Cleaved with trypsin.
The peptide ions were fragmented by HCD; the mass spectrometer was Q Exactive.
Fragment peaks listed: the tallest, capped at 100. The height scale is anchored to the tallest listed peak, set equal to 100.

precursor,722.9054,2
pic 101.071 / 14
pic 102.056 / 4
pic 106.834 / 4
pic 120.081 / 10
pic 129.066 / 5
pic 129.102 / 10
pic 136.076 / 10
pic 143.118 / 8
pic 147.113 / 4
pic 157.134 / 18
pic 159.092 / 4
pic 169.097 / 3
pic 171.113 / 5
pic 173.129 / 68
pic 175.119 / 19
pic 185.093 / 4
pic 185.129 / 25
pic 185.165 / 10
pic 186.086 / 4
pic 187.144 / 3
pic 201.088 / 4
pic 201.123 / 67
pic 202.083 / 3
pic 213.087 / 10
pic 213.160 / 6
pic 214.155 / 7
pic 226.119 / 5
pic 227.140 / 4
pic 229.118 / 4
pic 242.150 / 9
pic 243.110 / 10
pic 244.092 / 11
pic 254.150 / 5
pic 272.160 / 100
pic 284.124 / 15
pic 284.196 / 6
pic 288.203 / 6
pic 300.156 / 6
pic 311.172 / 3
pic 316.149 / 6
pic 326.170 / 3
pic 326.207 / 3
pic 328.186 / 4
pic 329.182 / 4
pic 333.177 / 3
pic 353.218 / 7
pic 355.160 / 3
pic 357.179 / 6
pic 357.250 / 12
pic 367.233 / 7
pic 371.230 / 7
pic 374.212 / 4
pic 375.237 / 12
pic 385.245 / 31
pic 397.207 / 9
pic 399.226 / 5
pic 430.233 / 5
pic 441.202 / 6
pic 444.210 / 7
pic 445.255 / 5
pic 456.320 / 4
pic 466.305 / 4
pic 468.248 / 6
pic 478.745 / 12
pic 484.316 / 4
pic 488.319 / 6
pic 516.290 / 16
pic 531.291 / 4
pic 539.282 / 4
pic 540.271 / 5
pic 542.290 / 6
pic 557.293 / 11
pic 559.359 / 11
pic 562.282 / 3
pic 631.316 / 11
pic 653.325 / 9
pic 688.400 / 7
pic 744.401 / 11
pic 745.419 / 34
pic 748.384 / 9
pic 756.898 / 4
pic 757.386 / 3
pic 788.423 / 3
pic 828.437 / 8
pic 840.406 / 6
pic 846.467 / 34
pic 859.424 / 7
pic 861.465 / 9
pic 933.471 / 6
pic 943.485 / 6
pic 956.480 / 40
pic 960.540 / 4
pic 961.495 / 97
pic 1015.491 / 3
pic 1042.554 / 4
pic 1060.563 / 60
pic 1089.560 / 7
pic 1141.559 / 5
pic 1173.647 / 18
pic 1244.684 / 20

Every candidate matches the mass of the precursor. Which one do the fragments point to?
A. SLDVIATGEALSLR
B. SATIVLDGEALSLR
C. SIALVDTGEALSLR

Answer: C

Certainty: firm, 99%
Ion assignments:
102.056 imm. E
157.134 internal IA-CO
173.129 a2+
175.119 y1+
185.129 internal IA
185.165 internal LV-CO
201.088 internal EA
201.123 b2+
213.160 internal LV
254.150 b3-H2O+
272.160 b3+
284.196 internal ALV
288.203 y2+
328.186 internal LVD
357.250 a4+
367.233 b4-H2O+
375.237 y3+
385.245 b4+
399.226 internal ALVD
456.320 a5+
466.305 b5-H2O+
484.316 b5+
488.319 y4+
559.359 y5+
688.400 y6+
745.419 y7+
846.467 y8+
943.485 y9-H2O+
961.495 y9+
1042.554 y10-H2O+
1060.563 y10+
1173.647 y11+
1244.684 y12+
Probably co-isolated: SLDQLPADLAGQPDLDAAAQR (3+, m/z 722.37): b3+ 316.149, y3+ 374.212, b4+ 444.210, y4+ 445.255, y5+ 516.290, b5+ 557.293, y6+ 631.316, y7+ 744.401, b8+ 840.406, y8+ 859.424, y9+ 956.480, y11+ 1141.559